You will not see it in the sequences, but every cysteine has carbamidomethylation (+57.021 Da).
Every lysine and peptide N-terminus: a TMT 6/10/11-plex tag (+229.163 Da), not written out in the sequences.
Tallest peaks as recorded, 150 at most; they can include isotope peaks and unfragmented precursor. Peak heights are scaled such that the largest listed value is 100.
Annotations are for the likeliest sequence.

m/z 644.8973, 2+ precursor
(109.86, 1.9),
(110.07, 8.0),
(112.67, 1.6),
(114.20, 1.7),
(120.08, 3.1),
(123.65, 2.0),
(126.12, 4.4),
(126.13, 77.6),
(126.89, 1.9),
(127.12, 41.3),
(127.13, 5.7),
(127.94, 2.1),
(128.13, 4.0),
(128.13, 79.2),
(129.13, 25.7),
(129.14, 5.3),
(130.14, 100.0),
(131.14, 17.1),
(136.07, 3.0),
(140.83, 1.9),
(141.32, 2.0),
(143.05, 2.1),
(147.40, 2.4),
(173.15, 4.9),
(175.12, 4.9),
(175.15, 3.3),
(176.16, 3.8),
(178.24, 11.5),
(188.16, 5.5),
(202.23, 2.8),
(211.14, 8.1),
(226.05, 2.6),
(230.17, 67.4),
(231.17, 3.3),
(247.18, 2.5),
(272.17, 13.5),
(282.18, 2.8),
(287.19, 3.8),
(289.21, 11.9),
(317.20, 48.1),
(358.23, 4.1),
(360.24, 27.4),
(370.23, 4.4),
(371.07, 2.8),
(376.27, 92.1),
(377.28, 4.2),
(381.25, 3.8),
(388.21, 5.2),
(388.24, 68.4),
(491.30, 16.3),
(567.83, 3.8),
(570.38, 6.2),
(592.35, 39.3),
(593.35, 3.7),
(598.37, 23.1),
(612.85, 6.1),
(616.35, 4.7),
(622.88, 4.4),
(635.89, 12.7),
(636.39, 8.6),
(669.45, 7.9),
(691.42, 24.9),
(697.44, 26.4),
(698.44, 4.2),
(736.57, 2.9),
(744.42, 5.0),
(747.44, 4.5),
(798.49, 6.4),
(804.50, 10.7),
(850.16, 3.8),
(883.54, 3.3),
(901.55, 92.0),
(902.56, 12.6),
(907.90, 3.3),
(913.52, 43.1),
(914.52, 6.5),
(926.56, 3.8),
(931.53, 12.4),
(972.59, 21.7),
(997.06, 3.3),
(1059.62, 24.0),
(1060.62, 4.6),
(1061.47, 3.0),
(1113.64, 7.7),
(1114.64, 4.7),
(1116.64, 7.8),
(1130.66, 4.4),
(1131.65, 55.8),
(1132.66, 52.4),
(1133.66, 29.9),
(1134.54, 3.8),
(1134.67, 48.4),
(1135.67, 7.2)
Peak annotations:
  130.14 reporter
  376.27 y1
  901.55 y6
  128.13 reporter
  126.13 reporter
  388.24 b2
  230.17 intact tag
  317.20 b1
  913.52 b7
  127.12 reporter
  592.35 y3
  360.24 a2
  697.44 b5
  129.13 reporter
  691.42 y4
  598.37 b4
  972.59 y7
  131.14 reporter
  491.30 y2
  635.89 p-18^2
  902.56 y6 13C
  289.21 a1
  804.50 y5
  636.39 p-18^2 13C
  211.14 int(PL)
  669.45 a5
  914.52 b7 13C
  798.49 b6
  570.38 a4
  127.13 reporter
  129.14 reporter
  126.12 reporter
  370.23 b2-18
  377.28 y1 13C
  698.44 b5 13C
  128.13 reporter
  381.25 int(APLV)
  593.35 y3 13C
  231.17 intact tag 13C
  883.54 y6-18
  282.18 int(APL)
First choice: SAPLVTDK 0.99
Theoretical neutral mass: 1287.7804 Da
Precursor mass error: -0.3 ppm
Intensity explained: 72%
Observed mass: 1287.780 Da
Peptide ends: one end was not made by the enzyme
Residues the ladder does not order: none

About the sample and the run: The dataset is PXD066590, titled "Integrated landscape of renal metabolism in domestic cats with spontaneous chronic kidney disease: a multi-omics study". Origin (species): Felis catus. The digest was prepared with trypsin. Measurements were performed with Orbitrap Fusion Lumos as the instrument.